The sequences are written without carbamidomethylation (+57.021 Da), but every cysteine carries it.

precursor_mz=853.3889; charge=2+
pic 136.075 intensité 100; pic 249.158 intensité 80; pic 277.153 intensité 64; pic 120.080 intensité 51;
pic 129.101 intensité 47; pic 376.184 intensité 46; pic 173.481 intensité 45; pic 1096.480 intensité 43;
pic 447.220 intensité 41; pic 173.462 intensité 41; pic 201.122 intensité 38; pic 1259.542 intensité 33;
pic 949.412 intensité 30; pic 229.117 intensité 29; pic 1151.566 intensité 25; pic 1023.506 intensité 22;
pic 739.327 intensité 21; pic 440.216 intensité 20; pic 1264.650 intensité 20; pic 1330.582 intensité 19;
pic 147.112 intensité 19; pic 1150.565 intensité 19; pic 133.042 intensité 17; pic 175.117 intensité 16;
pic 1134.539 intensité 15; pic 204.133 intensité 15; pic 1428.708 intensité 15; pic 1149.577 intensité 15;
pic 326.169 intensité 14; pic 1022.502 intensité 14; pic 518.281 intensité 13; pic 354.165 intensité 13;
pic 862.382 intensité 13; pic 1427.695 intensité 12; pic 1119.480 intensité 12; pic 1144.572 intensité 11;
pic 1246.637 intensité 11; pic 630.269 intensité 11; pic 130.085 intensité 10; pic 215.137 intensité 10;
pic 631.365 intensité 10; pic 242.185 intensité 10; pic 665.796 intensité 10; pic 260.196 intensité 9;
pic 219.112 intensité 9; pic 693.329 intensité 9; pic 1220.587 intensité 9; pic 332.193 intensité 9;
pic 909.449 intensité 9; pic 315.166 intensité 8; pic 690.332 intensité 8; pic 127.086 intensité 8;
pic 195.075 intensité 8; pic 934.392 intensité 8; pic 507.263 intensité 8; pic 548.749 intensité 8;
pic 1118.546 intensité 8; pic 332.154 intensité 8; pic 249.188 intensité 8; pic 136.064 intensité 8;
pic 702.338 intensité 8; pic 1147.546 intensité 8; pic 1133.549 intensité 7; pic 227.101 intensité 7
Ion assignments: 147.112 y1, 204.133 y2, 332.193 y3, 690.332 y6, 862.382 y8, 949.412 y9, 1096.480 y10, 548.749 y10++, 630.269 y11++, 1330.582 y12, 665.796 y12++, 739.327 y13++, 229.117 b2, 376.184 b3, 447.220 b4, 1259.542 b11, 129.101 y1-H2O, 130.085 y1-NH3, 315.166 y3-NH3, 201.122 a2, 219.112 FA internal, 120.080 immonium F, 136.075 immonium Y
Proposed peptide: DIFAYFSGDKDDQGK
Confidence: 0.99
Elemental formula: C76H108N18O27
Monoisotopic mass: 1704.7631 Da
Matched intensity: 48%
From protein: Thioredoxin domain-containing protein 17 (ROHU_034209, A0A498LEU3)
Protein's organism: Labeo rohita
Probably mixed in: YLYLQNNYIEEIK, charge 2, m/z 851.94; its peaks: 260.196 y2, 277.153 b2, 440.216 b3, 518.281 y4, 631.365 y5, 1022.502 y8, 1150.565 y9

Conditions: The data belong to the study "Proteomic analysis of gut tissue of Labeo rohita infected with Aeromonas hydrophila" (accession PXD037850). The sample derives from Labeo rohita. The sample: material: intestine tissue; treatment: vehicle (PBS injection); time: 48 hours post infection. Cleavage enzyme: trypsin. Mass spectrometer: Orbitrap Fusion. Fragmentation method: HCD.